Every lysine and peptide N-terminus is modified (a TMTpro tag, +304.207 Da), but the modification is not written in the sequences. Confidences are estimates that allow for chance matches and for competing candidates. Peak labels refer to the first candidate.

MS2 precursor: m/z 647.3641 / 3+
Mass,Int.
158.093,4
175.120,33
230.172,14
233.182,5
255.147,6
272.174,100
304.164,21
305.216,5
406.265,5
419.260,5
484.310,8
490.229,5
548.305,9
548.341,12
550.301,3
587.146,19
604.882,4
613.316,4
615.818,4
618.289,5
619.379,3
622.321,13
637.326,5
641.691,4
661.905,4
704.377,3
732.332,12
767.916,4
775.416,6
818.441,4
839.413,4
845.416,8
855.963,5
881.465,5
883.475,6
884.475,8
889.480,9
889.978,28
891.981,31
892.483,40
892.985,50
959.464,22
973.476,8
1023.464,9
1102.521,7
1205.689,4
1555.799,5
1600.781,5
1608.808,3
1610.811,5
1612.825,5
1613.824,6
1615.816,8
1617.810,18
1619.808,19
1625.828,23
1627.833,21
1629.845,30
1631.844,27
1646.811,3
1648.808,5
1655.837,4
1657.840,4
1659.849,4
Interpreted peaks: y1-NH3 at 158.093, y1 at 175.120, y2 at 304.164, intact tag at 305.216, b1 at 406.265, b3++ at 484.310, y4 at 490.229, b4++ at 548.341, b5++ at 604.882, y5 at 618.289, precursor-NH3+++ at 641.691, b6++ at 661.905, y6 at 732.332, y10++ at 767.916, y7 at 845.416, y8 at 973.476, y9 at 1102.521
Peptide matches:
  TKEQINQGEER (confidence 0.99)
PTMs: only the fixed ones; Molecular formula: C69[13C]14H140N20[15N]4O28; Monoisotopic mass: 1939.0620 Da; Precursor mass error: +4.4 ppm; Explained intensity: 19%; From protein: Structural maintenance of chromosomes protein 6 (Smc6, Q924W5); Residues the ladder does not order: G8-E9

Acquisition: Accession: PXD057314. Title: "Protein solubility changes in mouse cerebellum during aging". Taxon: Mus musculus. Sample details: run type: fraction series; material: cerebellum; fraction: 64. Protease used: trypsin. Tandem mass spectra were obtained on Orbitrap Exploris 480 by means of HCD fragmentation.